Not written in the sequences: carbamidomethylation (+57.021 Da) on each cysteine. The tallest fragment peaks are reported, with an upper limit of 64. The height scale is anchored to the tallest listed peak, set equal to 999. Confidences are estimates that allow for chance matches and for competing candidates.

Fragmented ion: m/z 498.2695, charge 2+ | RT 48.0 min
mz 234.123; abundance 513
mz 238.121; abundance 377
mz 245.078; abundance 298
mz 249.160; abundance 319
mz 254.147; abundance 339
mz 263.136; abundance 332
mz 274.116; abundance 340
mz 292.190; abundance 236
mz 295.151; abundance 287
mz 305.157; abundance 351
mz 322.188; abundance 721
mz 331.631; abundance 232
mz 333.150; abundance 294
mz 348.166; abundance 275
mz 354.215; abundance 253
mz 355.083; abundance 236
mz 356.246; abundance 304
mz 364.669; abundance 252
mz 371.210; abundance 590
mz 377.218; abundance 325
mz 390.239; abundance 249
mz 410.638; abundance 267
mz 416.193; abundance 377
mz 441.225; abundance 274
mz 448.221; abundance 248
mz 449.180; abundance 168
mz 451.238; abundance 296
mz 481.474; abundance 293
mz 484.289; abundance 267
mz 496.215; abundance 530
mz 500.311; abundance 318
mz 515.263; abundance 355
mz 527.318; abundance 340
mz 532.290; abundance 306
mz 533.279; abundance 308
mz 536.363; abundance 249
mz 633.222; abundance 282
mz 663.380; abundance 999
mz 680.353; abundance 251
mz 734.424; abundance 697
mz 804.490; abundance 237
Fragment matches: y(2)+ 322.19, y(3)+ 451.24, y(5)+ 663.38, y(6)+ 734.42, b(3)+ 333.15, y(4)-H2O+ 532.29, y(4)-NH3+ 533.28, a(2)+ 234.12, a(3)+ 305.16
Candidates, best first: {"NFALVEFR": "very likely"}
Chemical formula: C47H70N12O12
Monoisotopic mass: 994.5236 Da
Backbone bonds with an ion: 4 of 7
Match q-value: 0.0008

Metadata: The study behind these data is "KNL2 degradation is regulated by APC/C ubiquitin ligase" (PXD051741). The origin of the sample is Arabidopsis thaliana. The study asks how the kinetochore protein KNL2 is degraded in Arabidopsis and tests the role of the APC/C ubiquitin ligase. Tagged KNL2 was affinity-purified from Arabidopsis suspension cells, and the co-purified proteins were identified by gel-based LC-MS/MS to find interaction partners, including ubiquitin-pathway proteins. Recorded for this sample: extract: IgG bead affinity purification, in-gel tryptic digest. Proteolysis was carried out with trypsin. Which instrument? maXis.